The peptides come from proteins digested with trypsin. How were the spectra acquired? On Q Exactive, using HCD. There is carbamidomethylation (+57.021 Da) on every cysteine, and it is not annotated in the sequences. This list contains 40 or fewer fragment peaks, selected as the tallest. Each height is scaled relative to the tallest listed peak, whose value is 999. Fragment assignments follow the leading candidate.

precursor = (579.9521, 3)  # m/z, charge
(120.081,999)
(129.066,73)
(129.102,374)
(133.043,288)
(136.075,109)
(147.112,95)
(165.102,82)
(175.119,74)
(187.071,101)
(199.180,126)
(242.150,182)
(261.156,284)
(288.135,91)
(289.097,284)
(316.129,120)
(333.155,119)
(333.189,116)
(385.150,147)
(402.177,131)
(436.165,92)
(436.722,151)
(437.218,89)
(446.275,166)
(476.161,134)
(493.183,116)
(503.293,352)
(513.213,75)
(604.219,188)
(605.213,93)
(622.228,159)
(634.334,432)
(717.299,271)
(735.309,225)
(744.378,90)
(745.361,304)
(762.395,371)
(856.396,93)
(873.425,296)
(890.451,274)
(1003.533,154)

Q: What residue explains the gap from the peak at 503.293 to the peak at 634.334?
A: The gap amounts to 131.041; the matching residue is methionine (M) at residue mass 131.040.

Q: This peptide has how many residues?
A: It has 13 residues.

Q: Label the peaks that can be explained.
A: y1+ +K at 147.112; y2+ +N at 261.156; y3+ +K(+114.04) at 503.293; y4+ +M at 634.334; y5+ +Q at 762.395; y6+ +Q at 890.451; y7+ +L at 1003.533; b2+ +EG at 187.071; b5+ +FCQ at 622.228; b6+ +L at 735.309; y1-H2O+ at 129.102; y5-NH3+ at 745.361; y6-NH3+ at 873.425; y6-NH3++ at 437.218; b3-H2O+ at 316.129; b4-H2O+ at 476.161; b5-H2O+ at 604.219; b6-H2O+ at 717.299; int(QL) at 242.150; int(CQ) at 289.097; int(CQL) at 402.177; int(FCQ) at 436.165; int(GFCQ) at 493.183; F immonium at 120.081; C(cam) immonium at 133.043

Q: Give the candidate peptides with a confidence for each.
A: EGFCQLLQQMK(+114.04)NK
Assignment confidence: confident, 99%

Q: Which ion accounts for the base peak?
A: That's F immonium at m/z 120.081, in other words the immonium ion of phenylalanine.

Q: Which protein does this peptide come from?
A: Phosphatidylinositol 3,4,5-trisphosphate 5-phosphatase 1 (Inpp5d, Q9ES52), residues 385 to 397.

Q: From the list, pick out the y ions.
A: y1, y2, y3, y4, y5, y6 and y7.

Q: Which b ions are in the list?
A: b2, b5 and b6.